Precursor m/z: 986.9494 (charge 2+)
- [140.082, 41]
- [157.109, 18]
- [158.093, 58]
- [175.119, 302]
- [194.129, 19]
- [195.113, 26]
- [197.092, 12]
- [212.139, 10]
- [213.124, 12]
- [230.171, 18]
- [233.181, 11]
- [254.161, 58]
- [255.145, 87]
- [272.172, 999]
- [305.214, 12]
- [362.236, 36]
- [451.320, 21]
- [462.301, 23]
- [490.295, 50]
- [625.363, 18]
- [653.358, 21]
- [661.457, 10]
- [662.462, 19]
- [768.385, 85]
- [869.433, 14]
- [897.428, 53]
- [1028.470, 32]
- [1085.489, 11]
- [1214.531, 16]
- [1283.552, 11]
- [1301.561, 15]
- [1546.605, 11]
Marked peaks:
ion	m/z
y2	272.172
y1	175.119
y2-NH3	255.145
b4	768.385
y1-NH3	158.093
y2-H2O	254.161
b5	897.428
b2	490.295
b1	362.236
b6	1028.470
a2	462.301
b3	653.358
y1-H2O	157.109
a3	625.363
b8	1214.531
b9	1301.561
a5	869.433
intact tag	305.214
b7	1085.489
b9-H2O	1283.552
Rank 1: [+304.2071]-GQYDEMGESVADDPR, probability 99%
PTMs: a TMTpro tag on the N-terminus
Calculated monoisotopic mass: 1971.8805 Da
Bonds covered: 11 of 14
Protein: Protein piccolo (Pclo, Q9JKS6)
Stretches of unproven order: V10-D13

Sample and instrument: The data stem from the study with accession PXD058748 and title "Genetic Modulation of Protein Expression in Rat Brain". Taxon: Rattus norvegicus. The sample: material: whole brain. The digestion used trypsin. The mass spectrometer used was Orbitrap Fusion, with HCD as the fragmentation method.